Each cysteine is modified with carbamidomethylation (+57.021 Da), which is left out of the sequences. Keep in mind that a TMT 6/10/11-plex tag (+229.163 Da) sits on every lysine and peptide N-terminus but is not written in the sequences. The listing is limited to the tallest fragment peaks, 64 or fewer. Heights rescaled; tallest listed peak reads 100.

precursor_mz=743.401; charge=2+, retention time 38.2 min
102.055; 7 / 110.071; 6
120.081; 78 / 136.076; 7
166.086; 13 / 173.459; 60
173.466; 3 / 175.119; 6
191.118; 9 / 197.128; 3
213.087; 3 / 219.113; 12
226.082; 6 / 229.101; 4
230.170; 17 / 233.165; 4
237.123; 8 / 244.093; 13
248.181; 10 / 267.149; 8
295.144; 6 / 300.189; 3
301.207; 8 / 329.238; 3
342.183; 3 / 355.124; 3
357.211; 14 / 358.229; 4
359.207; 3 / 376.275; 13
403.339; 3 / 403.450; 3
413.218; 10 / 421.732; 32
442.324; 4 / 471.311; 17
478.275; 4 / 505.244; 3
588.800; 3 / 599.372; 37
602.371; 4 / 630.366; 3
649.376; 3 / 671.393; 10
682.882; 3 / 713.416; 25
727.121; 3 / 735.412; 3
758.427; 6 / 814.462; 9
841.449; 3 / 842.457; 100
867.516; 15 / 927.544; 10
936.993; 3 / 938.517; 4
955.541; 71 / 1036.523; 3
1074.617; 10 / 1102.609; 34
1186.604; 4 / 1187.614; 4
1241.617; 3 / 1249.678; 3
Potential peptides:
  AGLQNELFFAF - high
Matched intensity: 63% | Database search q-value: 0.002 | Source protein: Zona pellucida-binding protein 1 (ZPBP, Q9BS86) | Species: Homo sapiens | Observed mass: 1484.787 Da | Termini: one end was not made by the enzyme | Residues whose order the peaks leave open: none
Ions assigned:
102.055  immonium E
120.081  immonium F
166.086  y1
219.113  y2-H2O
226.082  internal NE-H2O
230.170  cleaved tag
237.123  y2
244.093  internal NE
267.149  internal FF-CO
295.144  internal FF
301.207  b1
358.229  b2
471.311  b3
599.372  b4
713.416  b5
814.462  a6
842.457  b6
927.544  a7
938.517  b7-NH3
955.541  b7
1074.617  a8
1102.609  b8
1249.678  b9

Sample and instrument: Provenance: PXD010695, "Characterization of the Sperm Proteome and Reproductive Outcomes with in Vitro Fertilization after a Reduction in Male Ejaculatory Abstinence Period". This one is from Homo sapiens. The sample: material: sperm from semen; clinical group: normal. Enzymatic digestion was performed using trypsin. Spectra were recorded on Orbitrap Fusion using HCD fragmentation.